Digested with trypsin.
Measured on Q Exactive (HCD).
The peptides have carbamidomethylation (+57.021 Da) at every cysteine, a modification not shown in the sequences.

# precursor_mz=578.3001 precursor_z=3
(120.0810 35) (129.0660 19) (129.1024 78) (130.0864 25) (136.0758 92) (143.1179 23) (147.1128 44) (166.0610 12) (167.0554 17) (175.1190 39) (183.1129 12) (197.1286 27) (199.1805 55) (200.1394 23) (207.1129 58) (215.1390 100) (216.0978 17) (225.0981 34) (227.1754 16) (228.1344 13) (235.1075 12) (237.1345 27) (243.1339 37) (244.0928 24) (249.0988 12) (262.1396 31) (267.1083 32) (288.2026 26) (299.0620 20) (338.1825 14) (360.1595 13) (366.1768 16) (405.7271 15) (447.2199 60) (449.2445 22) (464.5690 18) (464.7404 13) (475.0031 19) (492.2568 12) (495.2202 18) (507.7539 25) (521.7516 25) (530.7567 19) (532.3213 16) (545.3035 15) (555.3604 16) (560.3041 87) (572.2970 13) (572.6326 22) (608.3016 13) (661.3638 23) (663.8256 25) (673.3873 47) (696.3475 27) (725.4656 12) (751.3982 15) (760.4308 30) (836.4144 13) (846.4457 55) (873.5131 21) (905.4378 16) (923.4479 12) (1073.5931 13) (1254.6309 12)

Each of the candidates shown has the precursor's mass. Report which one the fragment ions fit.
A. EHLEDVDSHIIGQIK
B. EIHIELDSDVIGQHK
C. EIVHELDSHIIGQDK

C, peptide EIVHELDSHIIGQDK. Matched fragment ions of the b and y series: 2 for A, 2 for B and 14 for C.

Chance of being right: 99%
Matched peaks:
ion	m/z
y1+	147.1128
y2+	262.1396
y4+	447.2199
y5+	560.3041
y6+	673.3873
y7++	405.7271
y8++	449.2445
y11+	1254.6309
y12++	696.3475
y12+++	464.5690
b2+	243.1339
b5+	608.3016
b7+	836.4144
b8+	923.4479
b9++	530.7567
y1-H2O+	129.1024
y1-NH3+	130.0864
b8-H2O+	905.4378
b9-H2O++	521.7516
a2+	215.1390
prec-H2O+++	572.2970
int. SHI	338.1825
int. VHE	366.1768
int. HELD	495.2202
prec-H2O+++ M+1	572.6326